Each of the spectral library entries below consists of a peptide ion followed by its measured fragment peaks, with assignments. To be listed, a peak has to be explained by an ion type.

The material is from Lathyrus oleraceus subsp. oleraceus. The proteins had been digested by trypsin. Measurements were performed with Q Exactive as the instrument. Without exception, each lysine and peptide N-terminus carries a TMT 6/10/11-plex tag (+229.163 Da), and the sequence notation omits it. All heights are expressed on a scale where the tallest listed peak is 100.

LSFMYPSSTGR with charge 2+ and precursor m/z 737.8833
mz 1474.755 intensity 30 (prec) | mz 1132.510 intensity 28 (y10) | mz 1114.503 intensity 7 (y10-H2O) | mz 1045.478 intensity 9 (y9) | mz 898.408 intensity 9 (y8)
mz 871.459 intensity 29 (b5) | mz 843.466 intensity 11 (a5) | mz 767.367 intensity 9 (y7) | mz 750.342 intensity 7 (y7-NH3) | mz 708.395 intensity 53 (b4)
mz 680.399 intensity 13 (a4) | mz 604.305 intensity 26 (y6) | mz 587.278 intensity 16 (y6-NH3) | mz 577.355 intensity 43 (b3) | mz 559.344 intensity 5 (b3-H2O)
mz 549.360 intensity 14 (a3) | mz 430.286 intensity 30 (b2) | mz 402.292 intensity 5 (a2) | mz 366.148 intensity 7 (int. SFM) | mz 343.254 intensity 20 (b1)
mz 333.186 intensity 4 (y3) | mz 315.259 intensity 26 (a1) | mz 315.177 intensity 14 (y3-H2O) | mz 232.140 intensity 7 (y2) | mz 230.170 intensity 100 (cleaved tag)
mz 215.114 intensity 6 (y2-NH3) | mz 175.119 intensity 21 (y1) | mz 136.076 intensity 20 (imm(Y)) | mz 120.081 intensity 9 (imm(F)) | mz 112.087 intensity 7 (imm(R-NH3))
Probability correct: 99%

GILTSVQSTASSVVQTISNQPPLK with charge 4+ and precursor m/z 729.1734
mz 1169.671 intensity 11 (b10-H2O) | mz 1098.634 intensity 12 (b9-H2O) | mz 1015.595 intensity 13 (b8) | mz 1012.597 intensity 8 (y7) | mz 997.585 intensity 20 (b8-H2O)
mz 995.570 intensity 5 (y7-NH3) | mz 928.566 intensity 35 (b7) | mz 800.508 intensity 64 (b6) | mz 794.501 intensity 14 (y5-NH3) | mz 782.497 intensity 39 (b6-H2O)
mz 772.514 intensity 12 (a6) | mz 701.439 intensity 82 (b5) | mz 673.443 intensity 7 (a5) | mz 614.407 intensity 36 (b4) | mz 596.397 intensity 19 (b4-H2O)
mz 586.412 intensity 100 (y3) | mz 513.360 intensity 33 (b3) | mz 489.360 intensity 23 (y2) | mz 400.276 intensity 30 (b2) | mz 376.275 intensity 52 (y1)
mz 372.280 intensity 7 (a2) | mz 330.140 intensity 5 (int. SNQ) | mz 329.182 intensity 5 (int. VQT) | mz 311.172 intensity 11 (int. VQT-H2O) | mz 287.192 intensity 7 (b1)
mz 274.140 intensity 4 (int. SSV) | mz 256.129 intensity 6 (int. SSV-H2O) | mz 230.170 intensity 31 (cleaved tag) | mz 230.113 intensity 7 (int. QT) | mz 228.134 intensity 15 (int. VQ)
mz 212.103 intensity 11 (int. QT-H2O) | mz 202.082 intensity 6 (int. SN) | mz 201.123 intensity 4 (int. IS) | mz 187.108 intensity 6 (int. SV) | mz 159.113 intensity 6 (int. SV-CO)
Probability correct: 99%

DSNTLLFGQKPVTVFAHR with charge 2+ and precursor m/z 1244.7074
mz 1468.857 intensity 29 (y11) | mz 1451.834 intensity 8 (y11-NH3) | mz 1077.573 intensity 10 (b8) | mz 1020.556 intensity 13 (b7) | mz 926.522 intensity 44 (y8)
mz 880.019 intensity 6 (b12^2) | mz 873.486 intensity 50 (b6) | mz 845.492 intensity 5 (a6) | mz 808.470 intensity 8 (y12^2) | mz 760.402 intensity 82 (b5)
mz 742.392 intensity 20 (b5-H2O) | mz 732.409 intensity 32 (a5) | mz 730.399 intensity 13 (y6) | mz 647.319 intensity 86 (b4) | mz 629.354 intensity 6 (y5)
mz 629.306 intensity 19 (b4-H2O) | mz 619.324 intensity 53 (a4) | mz 546.272 intensity 50 (b3) | mz 518.277 intensity 15 (a3) | mz 513.258 intensity 7 (y4-NH3)
mz 432.229 intensity 18 (b2) | mz 404.234 intensity 11 (a2) | mz 383.214 intensity 10 (y3) | mz 366.189 intensity 5 (y3-NH3) | mz 345.197 intensity 39 (b1)
mz 312.178 intensity 15 (y2) | mz 298.175 intensity 5 (int. PVT) | mz 295.151 intensity 13 (y2-NH3) | mz 230.170 intensity 100 (cleaved tag) | mz 209.103 intensity 9 (int. AH)
mz 175.119 intensity 51 (y1) | mz 158.092 intensity 7 (y1-NH3) | mz 110.071 intensity 21 (imm(H))
Probability correct: 99%